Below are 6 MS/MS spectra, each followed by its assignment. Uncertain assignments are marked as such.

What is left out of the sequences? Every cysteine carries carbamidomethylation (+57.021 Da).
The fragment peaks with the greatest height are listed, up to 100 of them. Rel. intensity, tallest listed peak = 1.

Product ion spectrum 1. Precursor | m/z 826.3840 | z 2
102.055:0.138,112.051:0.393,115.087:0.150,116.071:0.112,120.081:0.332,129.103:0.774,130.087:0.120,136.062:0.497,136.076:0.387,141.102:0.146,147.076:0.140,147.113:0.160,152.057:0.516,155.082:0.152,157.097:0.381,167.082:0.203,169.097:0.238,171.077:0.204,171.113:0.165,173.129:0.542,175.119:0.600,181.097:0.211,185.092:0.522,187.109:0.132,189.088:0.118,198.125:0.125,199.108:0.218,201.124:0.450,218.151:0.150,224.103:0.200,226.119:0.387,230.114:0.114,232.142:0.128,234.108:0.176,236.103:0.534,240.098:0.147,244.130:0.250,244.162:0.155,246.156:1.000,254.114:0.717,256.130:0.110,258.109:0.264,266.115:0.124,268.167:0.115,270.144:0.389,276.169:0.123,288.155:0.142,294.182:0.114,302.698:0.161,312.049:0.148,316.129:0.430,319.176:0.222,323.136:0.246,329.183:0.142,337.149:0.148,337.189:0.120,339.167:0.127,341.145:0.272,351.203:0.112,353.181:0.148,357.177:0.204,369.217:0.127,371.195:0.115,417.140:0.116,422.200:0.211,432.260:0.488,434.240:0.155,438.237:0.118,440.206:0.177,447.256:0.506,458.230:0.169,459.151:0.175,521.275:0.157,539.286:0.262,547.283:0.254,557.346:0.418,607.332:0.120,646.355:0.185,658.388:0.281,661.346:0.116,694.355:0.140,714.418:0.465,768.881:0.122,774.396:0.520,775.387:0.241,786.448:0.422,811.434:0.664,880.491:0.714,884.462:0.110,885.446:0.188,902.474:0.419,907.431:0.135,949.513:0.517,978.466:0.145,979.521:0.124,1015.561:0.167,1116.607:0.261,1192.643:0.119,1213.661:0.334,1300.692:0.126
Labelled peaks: 175.119 is y(1); 232.142 is y(2); 319.176 is y(3); 432.260 is y(4); 547.283 is y(5); 646.355 is y(6); 902.474 is y(8); 1015.561 is y(9); 1116.607 is y(10); 1213.661 is y(11); 607.332 is y(11)++; 1300.692 is y(12); 694.355 is y(13)++; 884.462 is y(8)-H2O; 885.446 is y(8)-NH3; 167.082 is b(2)-H3PO4; 254.114 is b(3)-H3PO4; 341.145 is b(4)-H3PO4
Sequence: S(+79.97)PSSPTIQQVDLSGR (confidence 50%) or SPS(+79.97)SPTIQQVDLSGR (confidence 45%)
The site of the modification is ambiguous.
Organism: Neurospora crassa; Precursor neutral mass: 1650.753 Da

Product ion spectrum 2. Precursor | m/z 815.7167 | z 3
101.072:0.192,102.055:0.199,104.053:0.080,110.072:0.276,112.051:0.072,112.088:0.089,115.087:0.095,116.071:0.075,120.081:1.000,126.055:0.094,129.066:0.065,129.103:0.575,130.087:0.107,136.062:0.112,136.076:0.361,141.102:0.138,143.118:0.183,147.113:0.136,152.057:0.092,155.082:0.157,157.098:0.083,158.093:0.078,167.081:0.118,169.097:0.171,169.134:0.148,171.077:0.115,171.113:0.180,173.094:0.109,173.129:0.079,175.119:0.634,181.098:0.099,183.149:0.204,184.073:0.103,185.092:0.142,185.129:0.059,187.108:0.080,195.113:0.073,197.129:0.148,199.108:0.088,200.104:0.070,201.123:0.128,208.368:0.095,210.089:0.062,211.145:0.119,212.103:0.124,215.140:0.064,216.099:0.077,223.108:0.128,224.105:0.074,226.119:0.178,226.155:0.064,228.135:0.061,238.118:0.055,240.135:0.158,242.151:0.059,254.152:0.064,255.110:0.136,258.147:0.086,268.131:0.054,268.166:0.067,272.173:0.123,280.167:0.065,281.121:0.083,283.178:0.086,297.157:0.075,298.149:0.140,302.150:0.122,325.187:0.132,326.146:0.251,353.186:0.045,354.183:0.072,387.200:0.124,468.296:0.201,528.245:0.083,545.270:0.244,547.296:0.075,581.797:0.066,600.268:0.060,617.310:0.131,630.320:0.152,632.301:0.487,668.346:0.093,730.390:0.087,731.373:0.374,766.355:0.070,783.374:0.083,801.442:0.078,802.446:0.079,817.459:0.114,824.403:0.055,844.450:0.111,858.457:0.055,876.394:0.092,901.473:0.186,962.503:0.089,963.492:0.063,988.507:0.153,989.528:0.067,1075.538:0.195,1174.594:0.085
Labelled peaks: 175.119 is y(1); 181.098 is y(3)++; 545.270 is y(5); 632.301 is y(6); 731.373 is y(7); 844.450 is y(8); 901.473 is y(9); 988.507 is y(10); 1075.538 is y(11); 1174.594 is y(12); 171.113 is b(2); 258.147 is b(3); 158.093 is y(1)-NH3; 216.099 is y(4)-NH3++; 528.245 is y(5)-NH3; 240.135 is b(3)-H2O; 354.183 is b(4)-H2O; 783.374 is b(8)-H3PO4; 143.118 is a(2); 102.055 is E immonium; 112.088 is R-NH3 immonium; 120.081 is F immonium
Sequence: GLSNDNS(+79.97)LFATAVSSGLVSPSGER (confidence 65%) or GLSNDNSLFAT(+79.97)AVSSGLVSPSGER (confidence 25%) or GLS(+79.97)NDNSLFATAVSSGLVSPSGER (confidence 5%)
The site of the modification is ambiguous.
Organism: Neurospora crassa; Precursor neutral mass: 2444.128 Da

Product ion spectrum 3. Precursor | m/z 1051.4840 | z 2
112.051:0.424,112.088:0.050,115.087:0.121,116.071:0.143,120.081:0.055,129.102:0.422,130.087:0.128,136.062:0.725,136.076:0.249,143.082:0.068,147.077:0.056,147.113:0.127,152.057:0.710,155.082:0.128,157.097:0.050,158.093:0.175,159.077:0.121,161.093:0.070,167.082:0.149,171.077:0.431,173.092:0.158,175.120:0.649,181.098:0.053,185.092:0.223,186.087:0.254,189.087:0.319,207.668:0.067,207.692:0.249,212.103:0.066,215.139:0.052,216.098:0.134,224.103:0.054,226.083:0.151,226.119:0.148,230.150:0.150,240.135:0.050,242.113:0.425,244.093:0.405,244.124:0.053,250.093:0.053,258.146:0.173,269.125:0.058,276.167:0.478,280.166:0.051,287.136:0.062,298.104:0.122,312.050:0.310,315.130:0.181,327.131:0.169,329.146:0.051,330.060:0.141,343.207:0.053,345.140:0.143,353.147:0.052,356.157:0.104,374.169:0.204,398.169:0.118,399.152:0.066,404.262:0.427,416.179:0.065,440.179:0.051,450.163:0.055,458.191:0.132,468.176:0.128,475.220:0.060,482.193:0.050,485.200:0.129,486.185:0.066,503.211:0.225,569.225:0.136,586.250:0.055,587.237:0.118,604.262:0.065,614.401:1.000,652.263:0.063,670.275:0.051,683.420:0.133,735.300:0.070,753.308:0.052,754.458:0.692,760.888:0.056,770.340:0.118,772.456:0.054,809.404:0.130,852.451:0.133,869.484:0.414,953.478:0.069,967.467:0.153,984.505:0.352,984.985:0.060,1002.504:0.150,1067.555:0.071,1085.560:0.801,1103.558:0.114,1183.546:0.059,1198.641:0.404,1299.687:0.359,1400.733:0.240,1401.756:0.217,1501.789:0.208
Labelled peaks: 175.120 is y(1); 276.167 is y(2); 404.262 is y(3); 614.401 is y(5); 967.467 is y(8); 1183.546 is y(10); 189.087 is b(2); 374.169 is b(4); 503.211 is b(5); 604.262 is b(6); 158.093 is y(1)-NH3; 683.420 is y(6)-H3PO4; 754.458 is y(7)-H3PO4; 869.484 is y(8)-H3PO4; 984.505 is y(9)-H3PO4; 1085.560 is y(10)-H3PO4; 1198.641 is y(11)-H3PO4; 1299.687 is y(12)-H3PO4; 1400.733 is y(13)-H3PO4; 1501.789 is y(14)-H3PO4; 171.077 is b(2)-H2O; 242.113 is b(3)-H2O; 356.157 is b(4)-H2O; 485.200 is b(5)-H2O; 486.185 is b(5)-NH3; 586.250 is b(6)-H2O; 587.237 is b(6)-NH3; 161.093 is a(2); 475.220 is a(5); 1002.504 is prec-H3PO4++; 155.082 is internal TA-H2O; 173.092 is internal TA; 186.087 is internal AN; 215.139 is internal TL; 216.098 is internal NE-CO; 226.083 is internal NE-H2O; 230.150 is internal KT; 244.093 is internal NE; 269.125 is internal TAN-H2O; 287.136 is internal TAN; 315.130 is internal ANE; 327.131 is internal NET-H2O; 345.140 is internal NET; 416.179 is internal TANE; 112.088 is R-NH3 immonium
Sequence: STANETTTLTDDAS(+79.97)PIKTR (confidence 99%)
Cleavages seen: 10 of 18; Organism: Neurospora crassa; Precursor neutral mass: 2100.953 Da; Stretches of unproven order: S1-T2, A3-N4, T7-L9, T10-D11, D12-S14, P15-I16

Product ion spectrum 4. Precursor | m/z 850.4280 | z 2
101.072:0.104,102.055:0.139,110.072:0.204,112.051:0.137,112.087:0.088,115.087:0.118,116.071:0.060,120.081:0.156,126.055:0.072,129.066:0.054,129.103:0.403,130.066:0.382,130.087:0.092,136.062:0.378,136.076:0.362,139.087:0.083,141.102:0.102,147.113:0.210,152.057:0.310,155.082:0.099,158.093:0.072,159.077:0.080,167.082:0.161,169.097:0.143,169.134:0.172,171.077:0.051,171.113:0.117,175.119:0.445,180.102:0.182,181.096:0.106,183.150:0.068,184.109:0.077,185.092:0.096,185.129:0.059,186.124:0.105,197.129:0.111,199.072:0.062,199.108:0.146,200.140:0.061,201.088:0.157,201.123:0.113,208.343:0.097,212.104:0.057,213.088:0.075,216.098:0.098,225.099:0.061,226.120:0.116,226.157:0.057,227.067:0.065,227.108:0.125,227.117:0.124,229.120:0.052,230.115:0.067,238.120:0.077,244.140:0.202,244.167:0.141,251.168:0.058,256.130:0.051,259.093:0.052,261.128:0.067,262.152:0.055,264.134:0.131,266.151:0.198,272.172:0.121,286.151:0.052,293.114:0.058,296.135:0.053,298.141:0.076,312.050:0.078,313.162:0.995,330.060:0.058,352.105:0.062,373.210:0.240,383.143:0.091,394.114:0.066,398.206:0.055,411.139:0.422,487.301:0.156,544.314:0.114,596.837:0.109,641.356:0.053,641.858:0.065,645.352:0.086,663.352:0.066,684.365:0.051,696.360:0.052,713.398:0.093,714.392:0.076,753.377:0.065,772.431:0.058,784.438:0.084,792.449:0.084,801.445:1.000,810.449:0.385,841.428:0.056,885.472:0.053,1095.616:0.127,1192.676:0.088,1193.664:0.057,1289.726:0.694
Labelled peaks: 175.119 is y(1); 487.301 is y(4); 713.398 is y(6); 784.438 is y(7); 885.472 is y(8); 1095.616 is y(10); 1192.676 is y(11); 596.837 is y(11)++; 1289.726 is y(12); 645.352 is y(12)++; 244.140 is b(2); 411.139 is b(3); 158.093 is y(1)-NH3; 286.151 is y(2)-NH3; 696.360 is y(6)-NH3; 227.117 is b(2)-NH3; 313.162 is b(3)-H3PO4; 394.114 is b(3)-NH3; 714.392 is b(14)-H3PO4++; 383.143 is a(3); 801.445 is prec-H3PO4++; 841.428 is prec-H2O++; 298.141 is internal APE; 101.072 is Q immonium; 102.055 is E immonium; 112.087 is R-NH3 immonium
Sequence: SRS(+79.97)PPPLTAPEALQR (confidence 99%)
Cleavages seen: 9 of 14; Organism: Neurospora crassa; Precursor neutral mass: 1698.841 Da; Stretches of unproven order: S1-R2, P6-L7, P10-E11, A12-Q14

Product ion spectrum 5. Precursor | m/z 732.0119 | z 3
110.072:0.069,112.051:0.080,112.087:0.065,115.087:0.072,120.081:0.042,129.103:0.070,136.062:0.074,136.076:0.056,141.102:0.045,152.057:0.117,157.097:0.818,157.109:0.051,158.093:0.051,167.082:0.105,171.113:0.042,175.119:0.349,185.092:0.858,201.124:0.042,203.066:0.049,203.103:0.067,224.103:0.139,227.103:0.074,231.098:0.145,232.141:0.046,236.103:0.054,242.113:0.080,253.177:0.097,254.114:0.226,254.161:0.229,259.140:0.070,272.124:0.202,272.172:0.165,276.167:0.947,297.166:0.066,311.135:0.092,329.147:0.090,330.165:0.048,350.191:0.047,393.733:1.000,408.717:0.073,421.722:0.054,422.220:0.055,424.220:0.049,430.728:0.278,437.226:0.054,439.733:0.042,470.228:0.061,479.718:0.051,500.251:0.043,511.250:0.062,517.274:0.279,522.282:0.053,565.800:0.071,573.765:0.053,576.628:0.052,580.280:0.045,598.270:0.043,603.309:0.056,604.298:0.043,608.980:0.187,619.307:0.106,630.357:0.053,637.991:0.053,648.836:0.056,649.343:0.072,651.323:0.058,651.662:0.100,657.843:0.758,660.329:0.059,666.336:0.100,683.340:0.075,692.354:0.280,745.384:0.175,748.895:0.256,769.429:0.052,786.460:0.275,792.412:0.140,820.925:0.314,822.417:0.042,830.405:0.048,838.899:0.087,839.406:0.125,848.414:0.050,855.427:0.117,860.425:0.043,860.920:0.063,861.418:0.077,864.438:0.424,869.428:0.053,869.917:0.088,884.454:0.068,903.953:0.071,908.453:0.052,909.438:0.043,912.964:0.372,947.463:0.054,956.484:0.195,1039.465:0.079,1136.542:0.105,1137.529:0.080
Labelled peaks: 175.119 is y(1); 517.274 is y(5); 259.140 is y(5)++; 786.460 is y(7); 393.733 is y(7)++; 522.282 is y(10)++; 565.800 is y(11)++; 657.843 is y(13)++; 869.917 is y(17)++; 185.092 is b(2); 272.124 is b(3); 157.109 is y(1)-H2O; 158.093 is y(1)-NH3; 500.251 is y(5)-NH3; 769.429 is y(7)-NH3; 884.454 is y(8)-NH3; 648.836 is y(13)-H2O++; 692.354 is y(14)-H3PO4++; 748.895 is y(15)-H3PO4++; 792.412 is y(16)-H3PO4++; 820.925 is y(17)-H3PO4++; 864.438 is y(18)-H3PO4++; 912.964 is y(19)-H3PO4++; 956.484 is y(20)-H3PO4++; 167.082 is b(2)-H2O; 254.114 is b(3)-H2O; 157.097 is a(2); 201.124 is internal SL; 224.103 is internal PSG-H2O; 242.113 is internal PSG; 254.161 is internal RP; 329.147 is internal SPSG; 112.087 is R-NH3 immonium; 649.343 is y(13)-H2O++ iso1
Sequence: SPSPSGSLS(+79.97)PSSAADLRPSSAR (confidence 95%)
Cleavages seen: 9 of 21; Organism: Neurospora crassa; Precursor neutral mass: 2193.014 Da; Stretches of unproven order: S1-P2, P4-S5, G6-S9, P10-S11, A13-D15, L16-R17, P18-A21

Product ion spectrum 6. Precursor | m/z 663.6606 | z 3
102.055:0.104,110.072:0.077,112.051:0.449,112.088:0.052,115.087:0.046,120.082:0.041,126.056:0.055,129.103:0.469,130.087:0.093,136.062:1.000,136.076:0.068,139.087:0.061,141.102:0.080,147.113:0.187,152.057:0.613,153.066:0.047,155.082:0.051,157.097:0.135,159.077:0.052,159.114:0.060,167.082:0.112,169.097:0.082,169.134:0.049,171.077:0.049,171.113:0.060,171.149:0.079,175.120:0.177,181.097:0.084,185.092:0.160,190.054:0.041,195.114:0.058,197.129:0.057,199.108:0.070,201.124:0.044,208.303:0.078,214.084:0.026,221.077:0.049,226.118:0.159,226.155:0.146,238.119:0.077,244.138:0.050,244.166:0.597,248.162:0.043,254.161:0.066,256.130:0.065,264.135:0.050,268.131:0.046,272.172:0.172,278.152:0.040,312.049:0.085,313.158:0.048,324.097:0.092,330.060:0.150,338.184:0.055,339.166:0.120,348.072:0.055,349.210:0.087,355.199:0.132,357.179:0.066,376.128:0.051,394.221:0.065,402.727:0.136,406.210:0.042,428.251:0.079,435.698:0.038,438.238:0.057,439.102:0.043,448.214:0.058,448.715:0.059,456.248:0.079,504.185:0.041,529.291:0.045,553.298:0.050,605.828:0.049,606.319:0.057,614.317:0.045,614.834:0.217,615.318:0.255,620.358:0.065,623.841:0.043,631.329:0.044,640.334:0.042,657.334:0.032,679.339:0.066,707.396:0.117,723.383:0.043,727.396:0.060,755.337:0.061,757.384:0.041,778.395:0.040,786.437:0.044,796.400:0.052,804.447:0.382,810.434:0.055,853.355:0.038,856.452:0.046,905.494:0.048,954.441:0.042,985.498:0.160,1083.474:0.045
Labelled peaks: 147.113 is y(1); 244.166 is y(2); 428.251 is y(4); 529.291 is y(5); 727.396 is y(7); 796.400 is b(8); 129.103 is y(1)-H2O; 130.087 is y(1)-NH3; 226.155 is y(2)-H2O; 157.097 is y(3)-H2O++; 355.199 is y(7)-H2O++; 810.434 is y(8)-H2O; 406.210 is y(8)-NH3++; 339.166 is b(7)-H2O++; 778.395 is b(8)-H2O; 631.329 is b(13)-H3PO4++; 171.149 is a(2); 110.072 is H immonium
Sequence: VVTGHSNTVS(+79.97)VTPTTPSPK (confidence 55%) or VVTGHSNTVSVT(+79.97)PTTPSPK (confidence 25%) or VVTGHSNT(+79.97)VSVTPTTPSPK (confidence 5%)
The site of the modification is ambiguous.
Organism: Neurospora crassa; Precursor neutral mass: 1987.960 Da

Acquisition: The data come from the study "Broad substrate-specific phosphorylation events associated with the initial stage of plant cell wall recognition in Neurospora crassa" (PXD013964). The sample derives from Neurospora crassa. The peptides come from proteins digested with trypsin. Acquisition was done on Q Exactive.